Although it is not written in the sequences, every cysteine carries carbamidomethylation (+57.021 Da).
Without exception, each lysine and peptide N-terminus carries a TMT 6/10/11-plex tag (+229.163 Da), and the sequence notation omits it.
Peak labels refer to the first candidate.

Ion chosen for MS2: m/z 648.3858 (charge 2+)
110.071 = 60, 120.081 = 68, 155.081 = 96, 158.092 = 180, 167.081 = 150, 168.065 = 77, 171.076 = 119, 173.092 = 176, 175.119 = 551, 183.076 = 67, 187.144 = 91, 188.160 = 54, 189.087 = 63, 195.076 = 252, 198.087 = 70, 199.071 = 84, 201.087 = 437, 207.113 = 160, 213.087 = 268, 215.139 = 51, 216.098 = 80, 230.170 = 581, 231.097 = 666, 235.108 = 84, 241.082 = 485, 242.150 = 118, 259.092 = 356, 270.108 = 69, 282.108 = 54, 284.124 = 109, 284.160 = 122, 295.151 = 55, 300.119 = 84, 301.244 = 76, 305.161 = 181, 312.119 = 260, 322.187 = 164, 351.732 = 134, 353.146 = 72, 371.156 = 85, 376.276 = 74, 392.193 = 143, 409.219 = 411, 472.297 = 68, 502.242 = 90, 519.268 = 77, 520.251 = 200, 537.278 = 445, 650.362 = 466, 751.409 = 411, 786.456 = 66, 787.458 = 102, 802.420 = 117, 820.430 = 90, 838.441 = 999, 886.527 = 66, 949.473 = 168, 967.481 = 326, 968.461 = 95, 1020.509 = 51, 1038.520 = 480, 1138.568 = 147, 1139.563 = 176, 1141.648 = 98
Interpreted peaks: 175.119: y1+ | 472.297: b2+ | 786.456: b5+ | 158.092: y1-NH3+ | 295.151: y2-NH3+ | 110.071: immonium H | 230.170: tag ion
Peptide: LEVSQVVHR [90%]
PTMs: only the fixed ones | Elemental formula: C54[13C]4H99N16[15N]O16 | Mass error: +0.8 ppm | Share of listed intensity explained: 13% | Backbone bonds with an ion: 3 of 8 | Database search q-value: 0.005 | Precursor neutral mass: 1294.757 Da | Residues whose order the peaks leave open: L1-E2, V3-Q5, V6-H8

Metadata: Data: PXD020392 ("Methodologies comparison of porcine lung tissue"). The sample originates from Sus scrofa domesticus. Experimental condition: material: lung tissue; tmt mix: control and hydrogen sulfide inhalation lung samples; fraction: fraction 4. The protease used was trypsin. Instrument used: Orbitrap Fusion Lumos. Fragmentation used: HCD.